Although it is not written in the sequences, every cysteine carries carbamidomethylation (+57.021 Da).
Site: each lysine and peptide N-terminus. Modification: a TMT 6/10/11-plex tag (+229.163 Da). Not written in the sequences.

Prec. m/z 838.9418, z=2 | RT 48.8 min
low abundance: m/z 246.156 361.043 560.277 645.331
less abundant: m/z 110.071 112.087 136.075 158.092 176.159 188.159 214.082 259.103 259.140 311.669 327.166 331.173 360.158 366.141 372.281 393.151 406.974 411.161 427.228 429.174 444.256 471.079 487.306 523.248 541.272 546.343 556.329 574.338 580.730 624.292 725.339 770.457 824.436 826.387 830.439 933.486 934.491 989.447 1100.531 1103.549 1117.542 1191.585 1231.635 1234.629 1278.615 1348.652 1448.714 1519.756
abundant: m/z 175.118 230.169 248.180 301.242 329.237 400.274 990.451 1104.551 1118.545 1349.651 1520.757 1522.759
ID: VASSPVM[+31.9898]VSNPATR
Reliability: 0.90
PTMs: dioxidation on M7
Calculated monoisotopic mass: 1675.8766 Da
Explained intensity: 48%
Backbone bonds with an ion: 9 of 13
Protein match: Host cell factor 1 (Hcfc1, Q61191)
Position in protein: 595-608
Neutral mass: 1675.869 Da
Order not shown by the fragments: P5-V6, S9-N10, P11-T13
Annotation:
175.118: y1
444.256: y4
645.331: y6
1103.549: y10
1348.652: y13
329.237: b1
400.274: b2
487.306: b3
574.338: b4
770.457: b6
933.486: b7
158.092: y1-NH3
259.140: y2-NH3
427.228: y4-NH3
541.272: y5-NH3
556.329: b4-H2O
301.242: a1
372.281: a2
546.343: a4
360.158: internal PVM[+31.9898]
112.087: imm R-NH3
230.169: tag ion

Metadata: The analysed material came from Mus musculus. Sample conditions: material: CD4+ T cell blasts; extract: streptavidin affinity purification; mixed: p110δ-AviTag vs control pull-down, unstimulated vs TCR-stimulated. The peptides come from proteins digested with trypsin. Measured on Q Exactive Plus (HCD).